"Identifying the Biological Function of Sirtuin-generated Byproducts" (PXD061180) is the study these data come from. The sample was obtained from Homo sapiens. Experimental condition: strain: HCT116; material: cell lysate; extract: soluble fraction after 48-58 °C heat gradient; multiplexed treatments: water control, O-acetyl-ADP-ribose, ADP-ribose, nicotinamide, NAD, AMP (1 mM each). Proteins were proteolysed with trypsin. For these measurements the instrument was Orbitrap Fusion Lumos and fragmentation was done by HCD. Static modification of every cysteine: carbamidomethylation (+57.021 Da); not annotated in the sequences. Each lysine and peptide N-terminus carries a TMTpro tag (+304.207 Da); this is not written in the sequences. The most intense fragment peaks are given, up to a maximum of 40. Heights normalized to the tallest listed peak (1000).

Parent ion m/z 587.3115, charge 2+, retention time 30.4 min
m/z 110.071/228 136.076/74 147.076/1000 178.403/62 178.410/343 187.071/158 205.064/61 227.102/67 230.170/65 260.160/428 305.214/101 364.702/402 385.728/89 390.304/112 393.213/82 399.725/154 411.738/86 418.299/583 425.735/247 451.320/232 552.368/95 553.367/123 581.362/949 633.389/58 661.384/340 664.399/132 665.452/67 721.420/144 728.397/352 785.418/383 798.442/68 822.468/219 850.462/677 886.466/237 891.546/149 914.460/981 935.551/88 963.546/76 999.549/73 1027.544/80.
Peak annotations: 147.076 y1 +Q, 260.160 y2 +I, 418.299 b1 +L, 581.362 b2 +Y, 728.397 b3 +M[+15.9949], 785.418 b4 +G, 914.460 b5 +E, 1027.544 b6 +I, 664.399 b3-CH4SO, 721.420 b4-CH4SO, 850.462 b5-CH4SO, 963.546 b6-CH4SO, 390.304 a1, 553.367 a2, 886.466 a5, 999.549 a6, 187.071 int. GE, 205.064 int. M[+15.9949]G, 136.076 immonium Y, 305.214 intact tag
Call: LYM[+15.9949]GEIQ, confident
PTMs: oxidation on M3; Mass error: +1.1 ppm; Bond coverage: 6 of 6; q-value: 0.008; Protein match: U5 small nuclear ribonucleoprotein 40 kDa protein (SNRNP40, Q96DI7); Order taken from the database: none